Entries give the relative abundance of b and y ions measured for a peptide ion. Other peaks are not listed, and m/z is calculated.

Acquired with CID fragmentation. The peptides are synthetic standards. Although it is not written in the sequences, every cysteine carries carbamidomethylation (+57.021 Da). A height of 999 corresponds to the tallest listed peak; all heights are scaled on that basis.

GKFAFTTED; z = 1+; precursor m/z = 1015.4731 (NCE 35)
364.135 10 y3+
404.229 50 b4+
465.183 30 y4+
551.298 340 b5+
612.251 100 y5+
652.345 350 b6+
683.288 70 y6+
753.393 400 b7+
830.357 100 y7+
882.436 999 b8+
958.452 30 y8+

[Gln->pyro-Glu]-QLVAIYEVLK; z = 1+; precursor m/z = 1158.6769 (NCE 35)
324.192 70 b3+
359.265 40 y3+
395.229 659 b4+
488.308 70 y4+
508.313 999 b5+
651.371 210 y5+
671.376 549 b6+
764.455 70 y6+
800.419 519 b7+
835.492 80 y7+
899.487 220 b8+
934.561 30 y8+
1012.571 20 b9+

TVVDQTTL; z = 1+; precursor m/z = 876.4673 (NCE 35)
300.192 14 b3+
334.197 28 y3+
415.219 70 b4+
462.256 141 y4+
543.277 380 b5+
577.283 281 y5+
644.325 999 b6+
676.351 478 y6+
745.373 774 b7+